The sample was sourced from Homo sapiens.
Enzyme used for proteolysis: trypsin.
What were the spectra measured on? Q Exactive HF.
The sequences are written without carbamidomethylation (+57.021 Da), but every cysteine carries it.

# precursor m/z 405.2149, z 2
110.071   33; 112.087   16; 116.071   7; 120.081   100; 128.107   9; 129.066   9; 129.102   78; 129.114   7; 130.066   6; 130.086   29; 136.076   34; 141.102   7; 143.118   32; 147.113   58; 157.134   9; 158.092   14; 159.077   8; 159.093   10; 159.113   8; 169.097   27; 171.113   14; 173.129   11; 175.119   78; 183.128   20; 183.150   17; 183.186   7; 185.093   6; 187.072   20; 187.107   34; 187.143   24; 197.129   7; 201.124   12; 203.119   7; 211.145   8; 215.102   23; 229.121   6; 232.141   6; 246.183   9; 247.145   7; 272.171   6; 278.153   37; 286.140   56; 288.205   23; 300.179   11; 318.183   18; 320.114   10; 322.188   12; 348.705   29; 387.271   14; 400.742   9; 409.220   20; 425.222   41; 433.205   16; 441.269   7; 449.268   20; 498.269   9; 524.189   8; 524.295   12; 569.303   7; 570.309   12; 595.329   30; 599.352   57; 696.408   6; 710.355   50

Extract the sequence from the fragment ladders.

For the precursor at m/z 405.2149 in charge state 2+, the neutral mass is 808.415 Da.

The y ions, taken from the C-terminus, build up from water plus a proton (19.018):
y1 147.113: +128.095 = K
y2 278.153: +131.040 = M
y3 425.222: +147.069 = F
y4 524.295: +99.073 = V
y5 595.329: +71.034 = A
y6 710.355: +115.026 = D
Intact peptide (MH+) less the final y ion: 99.07 = V

From the N-terminus, the b series, with one proton (1.007) as its origin:
b2 215.102: +214.095 = possibly D + V (order not shown)
b3 286.140: +71.038 = A

Peptide matched to the spectrum: VDAVFMK, computed mass 808.415 Da.

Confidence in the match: almost certain, 99%
Identified fragments: 147.11 -> y1 | 278.15 -> y2 | 425.22 -> y3 | 524.30 -> y4 | 595.33 -> y5 | 710.36 -> y6 | 215.10 -> b2 | 286.14 -> b3 | 129.10 -> y1-18 | 130.09 -> y1-17 | 187.11 -> a2 | 318.18 -> AVF internal | 433.21 -> DAVF internal | 120.08 -> immonium F